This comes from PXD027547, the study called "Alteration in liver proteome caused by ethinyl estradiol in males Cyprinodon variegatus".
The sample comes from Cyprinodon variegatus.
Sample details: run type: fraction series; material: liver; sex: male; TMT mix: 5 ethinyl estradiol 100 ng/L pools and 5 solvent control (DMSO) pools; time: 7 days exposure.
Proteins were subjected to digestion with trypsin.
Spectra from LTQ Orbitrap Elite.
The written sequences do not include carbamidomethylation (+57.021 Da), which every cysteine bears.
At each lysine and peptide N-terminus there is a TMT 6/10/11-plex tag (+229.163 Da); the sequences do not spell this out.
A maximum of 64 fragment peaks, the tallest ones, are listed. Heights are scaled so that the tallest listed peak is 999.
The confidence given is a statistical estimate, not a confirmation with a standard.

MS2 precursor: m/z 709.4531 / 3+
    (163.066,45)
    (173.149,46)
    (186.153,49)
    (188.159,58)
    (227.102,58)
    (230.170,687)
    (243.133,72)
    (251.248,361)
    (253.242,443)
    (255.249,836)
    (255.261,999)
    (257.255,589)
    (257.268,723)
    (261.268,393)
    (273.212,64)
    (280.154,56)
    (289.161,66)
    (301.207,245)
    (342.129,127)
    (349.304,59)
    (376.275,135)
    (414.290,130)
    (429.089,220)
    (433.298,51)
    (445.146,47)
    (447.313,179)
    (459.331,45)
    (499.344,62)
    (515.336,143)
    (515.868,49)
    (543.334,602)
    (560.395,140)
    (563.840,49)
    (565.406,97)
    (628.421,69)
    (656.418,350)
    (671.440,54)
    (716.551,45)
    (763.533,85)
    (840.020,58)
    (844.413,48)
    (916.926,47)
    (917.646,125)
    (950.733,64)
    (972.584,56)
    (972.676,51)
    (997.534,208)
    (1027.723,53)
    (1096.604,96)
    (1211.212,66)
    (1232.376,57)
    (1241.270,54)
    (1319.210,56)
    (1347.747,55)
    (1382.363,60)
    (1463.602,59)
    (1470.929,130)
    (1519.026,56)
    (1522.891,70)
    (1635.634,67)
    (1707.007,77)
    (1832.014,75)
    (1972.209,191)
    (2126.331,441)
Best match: ALELPEDVIKIAK
How sure: very high
Calculated mass: 2125.3331 Da
Bonds covered: 10 of 12
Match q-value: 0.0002
Protein match: Fatty acid-binding protein, liver-type (A0A3Q2GN34)
Position in protein: 21-33
Species: Cyprinodon variegatus
Measured neutral mass: 2125.337 Da
Order not fixed by the main ion series: P5-D7
Assigned peaks: intact tag 230.170, a_1 273.212, b_1 301.207, int PED 342.129, y_1 376.275, b_2 414.290, y_2 447.313, y_4 2+ 459.331, a_3 515.336, y_5 2+ 515.868, b_3 543.334, y_3 560.395, y_6 2+ 565.406, a_4 628.421, b_4 656.418, y_4 917.646, b_7 997.534, b_8 1096.604, y_9 1470.929, parent 2126.331